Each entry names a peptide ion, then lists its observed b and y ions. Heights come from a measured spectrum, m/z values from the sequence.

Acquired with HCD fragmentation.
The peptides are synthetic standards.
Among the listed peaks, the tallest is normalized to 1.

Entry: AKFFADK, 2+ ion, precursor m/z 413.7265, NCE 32
(147.113, 0.33) y1
(200.139, 0.24) b2
(262.140, 0.46) y2
(333.177, 0.59) y3
(347.208, 0.11) b3
(378.208, 0.12) y6 2+
(480.245, 0.52) y4
(627.314, 1.00) y5
(755.409, 0.08) y6

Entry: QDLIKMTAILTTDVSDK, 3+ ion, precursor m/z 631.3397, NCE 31
(147.113, 0.11) y1
(244.093, 0.08) b2
(262.140, 0.07) y2
(349.172, 0.24) y3
(357.177, 0.17) b3
(383.185, 0.04) y7 2+
(439.727, 0.02) y8 2+
(448.240, 0.18) y4
(451.244, 0.02) b8 2+
(470.261, 0.08) b4
(507.786, 0.02) b9 2+
(563.267, 0.20) y5
(598.356, 0.02) b5
(614.852, 0.02) b11 2+
(664.315, 0.39) y6
(711.879, 0.07) y13 2+
(765.362, 1.00) y7
(768.421, 0.07) y14 2+
(830.444, 0.02) b7
(878.447, 0.58) y8
(901.481, 0.20) b8
(991.531, 0.10) y9
(1014.565, 0.11) b9
(1062.568, 0.03) y10
(1163.615, 0.02) y11

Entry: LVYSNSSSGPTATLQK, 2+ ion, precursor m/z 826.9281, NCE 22
(147.113, 0.10) y1
(213.160, 0.27) b2
(275.171, 0.10) y2
(376.223, 0.17) b3
(388.255, 0.12) y3
(463.255, 0.07) b4
(489.303, 0.27) y4
(560.340, 0.07) y5
(577.298, 0.07) b5
(639.320, 0.07) y13 2+
(664.330, 0.12) b6
(720.852, 1.00) y14 2+
(751.362, 0.05) b7
(758.441, 0.17) y7
(770.386, 0.05) y15 2+
(815.462, 0.34) y8
(838.394, 0.05) b8
(895.416, 0.02) b9
(902.494, 0.29) y9
(989.526, 0.32) y10
(1076.558, 0.27) y11
(1093.516, 0.02) b11
(1164.553, 0.07) b12
(1190.601, 0.17) y12
(1265.601, 0.02) b13
(1277.633, 0.29) y13
(1378.685, 0.02) b14
(1440.697, 0.17) y14
(1506.743, 0.05) b15

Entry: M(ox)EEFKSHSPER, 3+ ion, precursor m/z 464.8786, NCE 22
(175.119, 0.11) y1
(244.627, 0.06) y4 2+
(277.085, 0.26) b2
(313.156, 0.13) y5 2+
(356.672, 0.20) y6 2+
(401.214, 0.51) y3
(406.128, 0.16) b3
(420.720, 0.09) y7 2+
(453.195, 0.84) b7 2+
(488.246, 0.50) y4
(494.254, 0.50) y8 2+
(496.711, 0.43) b8 2+
(553.196, 0.03) b4
(558.775, 1.00) y9 2+
(609.758, 0.11) b10 2+
(623.297, 0.41) y10 2+
(625.305, 0.04) y5
(681.291, 0.03) b5
(712.337, 0.06) y6
(768.323, 0.04) b6

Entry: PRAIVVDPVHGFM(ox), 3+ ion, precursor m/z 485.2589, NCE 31
(166.053, 0.19) y1
(219.645, 0.04) b4 2+
(254.161, 0.03) b2
(269.179, 0.10) b5 2+
(313.122, 0.03) y2
(318.713, 0.02) b6 2+
(325.198, 0.04) b3
(352.165, 0.25) y6 2+
(370.143, 0.02) y3
(376.227, 0.07) b7 2+
(409.679, 0.03) y7 2+
(438.282, 0.48) b4
(507.202, 0.18) y4
(537.351, 1.00) b5
(571.327, 0.04) b11 2+
(606.270, 0.04) y5
(636.419, 0.14) b6
(644.862, 0.02) b12 2+
(703.323, 0.43) y6
(751.446, 0.20) b7
(818.350, 0.20) y7
(917.419, 0.04) y8
(947.567, 0.01) b9

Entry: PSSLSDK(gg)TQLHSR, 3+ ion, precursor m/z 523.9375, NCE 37
(175.119, 0.51) y1
(185.092, 0.33) b2
(200.109, 0.13) y3 2+
(262.151, 0.59) y2
(272.124, 0.13) b3
(399.210, 0.96) y3
(492.273, 0.14) y7 2+
(512.294, 0.66) y4
(549.786, 0.08) y8 2+
(587.267, 0.09) b6
(593.302, 0.33) y9 2+
(640.353, 0.64) y5
(736.876, 0.12) y12 2+
(741.400, 1.00) y6
(983.538, 0.25) y7
(1098.565, 0.23) y8
(1185.597, 0.39) y9

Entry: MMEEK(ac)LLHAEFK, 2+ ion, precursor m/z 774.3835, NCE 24
(147.113, 0.35) y1
(263.088, 0.32) b2
(294.181, 0.78) y2
(392.131, 0.26) b3
(423.224, 0.10) y3
(494.261, 0.47) y4
(521.173, 0.12) b4
(578.822, 0.11) y9 2+
(627.797, 0.10) b10 2+
(631.320, 0.75) y5
(643.343, 1.00) y10 2+
(691.279, 0.12) b5
(701.331, 0.06) b11 2+
(708.863, 0.70) y11 2+
(744.404, 0.64) y6
(804.363, 0.25) b6
(857.488, 0.61) y7
(917.447, 0.24) b7
(1027.594, 0.40) y8
(1054.506, 0.48) b8
(1125.543, 0.11) b9
(1156.636, 0.45) y9
(1254.586, 0.89) b10
(1285.679, 0.74) y10
(1401.654, 0.35) b11

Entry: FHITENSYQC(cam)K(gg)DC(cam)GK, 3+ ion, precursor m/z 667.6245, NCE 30
(147.113, 0.08) y1
(204.134, 0.14) y2
(285.135, 1.00) b2
(361.169, 0.01) y5 2+
(364.165, 0.31) y3
(371.680, 0.03) b6 2+
(398.219, 0.37) b3
(415.196, 0.09) b7 2+
(441.184, 0.12) y6 2+
(479.192, 0.33) y4
(499.266, 0.07) b4
(505.213, 0.06) y7 2+
(560.757, 0.01) b9 2+
(586.745, 0.06) y8 2+
(628.309, 0.12) b5
(630.261, 0.09) y9 2+
(687.282, 0.07) y10 2+
(721.330, 0.29) y5
(742.352, 0.22) b6
(751.804, 0.05) y11 2+
(802.327, 0.21) y12 2+
(819.354, 0.03) b12 2+
(829.384, 0.50) b7
(858.869, 0.18) y13 2+
(881.360, 0.74) y6
(927.399, 0.02) y14 2+
(927.880, 0.02) b14 2+
(1009.419, 0.36) y7
(1120.506, 0.08) b9
(1172.482, 0.11) y8
(1259.514, 0.06) y9
(1280.536, 0.02) b10
(1373.557, 0.03) y10
(1502.600, 0.02) y11

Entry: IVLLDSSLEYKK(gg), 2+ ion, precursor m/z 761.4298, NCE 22
(213.160, 0.59) b2
(261.156, 0.30) y1
(326.244, 0.60) b3
(389.251, 0.21) y2
(439.328, 0.12) b4
(552.314, 0.35) y3
(554.355, 0.22) b5
(598.812, 0.13) y9 2+
(655.354, 1.00) y10 2+
(681.357, 0.29) y4
(704.888, 0.35) y11 2+
(728.419, 0.10) b7
(794.441, 0.18) y5
(881.473, 0.26) y6
(968.505, 0.51) y7
(970.546, 0.15) b9
(1083.532, 0.98) y8
(1133.609, 0.13) b10
(1196.616, 0.61) y9
(1309.700, 0.64) y10

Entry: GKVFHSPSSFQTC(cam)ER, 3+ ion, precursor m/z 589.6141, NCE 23
(175.119, 0.07) y1
(186.124, 0.29) b2
(283.124, 0.08) y4 2+
(285.163, 0.04) b5 2+
(285.192, 0.05) b3
(304.162, 0.05) y2
(328.679, 0.08) b6 2+
(347.153, 0.14) y5 2+
(377.206, 0.04) b7 2+
(420.687, 0.12) y6 2+
(420.722, 0.09) b8 2+
(432.261, 0.05) b4
(464.192, 0.18) y3
(464.238, 0.14) b9 2+
(537.772, 0.58) b10 2+
(556.245, 0.55) y9 2+
(565.240, 1.00) y4
(569.319, 0.24) b5
(599.761, 0.37) y10 2+
(601.801, 0.86) b11 2+
(652.325, 0.17) b12 2+
(656.352, 0.26) b6
(668.291, 0.14) y11 2+
(693.298, 0.75) y5
(732.340, 0.04) b13 2+
(741.825, 0.20) y12 2+
(791.359, 0.64) y13 2+
(796.862, 0.05) b14 2+
(840.367, 0.14) y6
(1014.431, 0.05) y8
(1074.537, 0.09) b10
(1111.484, 0.09) y9
(1198.516, 0.04) y10
(1202.595, 0.03) b11

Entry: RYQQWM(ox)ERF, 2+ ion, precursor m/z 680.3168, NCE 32
(166.086, 0.17) y1
(320.172, 0.27) b2
(322.187, 0.90) y2
(448.230, 0.52) b3
(451.230, 0.31) y3
(576.289, 0.85) b4
(597.777, 0.67) b8 2+
(598.265, 0.88) y4
(762.368, 1.00) b5
(784.345, 0.19) y5
(909.404, 0.38) b6
(912.403, 0.19) y6
(1038.446, 0.50) b7

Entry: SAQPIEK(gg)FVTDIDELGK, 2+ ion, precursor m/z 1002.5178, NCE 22
(159.076, 0.03) b2
(204.134, 0.10) y2
(287.135, 0.06) b3
(317.218, 0.04) y3
(384.188, 0.03) b4
(446.261, 0.05) y4
(497.272, 0.06) b5
(561.288, 0.06) y5
(626.314, 0.06) b6
(674.372, 0.08) y6
(754.386, 0.02) y12 2+
(789.399, 0.07) y7
(844.412, 0.02) b14 2+
(859.454, 1.00) y14 2+
(868.452, 0.11) b7
(890.447, 0.16) y8
(900.954, 0.02) b15 2+
(923.483, 0.14) y15 2+
(989.515, 0.11) y9
(1015.521, 0.05) b8
(1114.589, 0.08) b9
(1136.583, 0.16) y10
(1215.637, 0.03) b10
(1330.664, 0.03) b11
(1378.721, 0.08) y11
(1443.748, 0.03) b12
(1507.764, 0.10) y12
(1558.775, 0.02) b13
(1687.817, 0.02) b14
(1717.901, 0.09) y14
(1800.901, 0.02) b15

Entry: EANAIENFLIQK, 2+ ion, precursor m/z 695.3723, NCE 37
(147.113, 0.34) y1
(201.087, 0.47) b2
(275.171, 0.72) y2
(315.130, 1.00) b3
(386.167, 0.53) b4
(388.255, 0.94) y3
(499.251, 0.06) b5
(501.340, 0.47) y4
(628.294, 0.03) b6
(648.408, 0.25) y5
(762.451, 0.34) y6
(891.493, 0.69) y7
(1004.578, 0.31) y8
(1075.615, 0.09) y9
(1189.658, 0.06) y10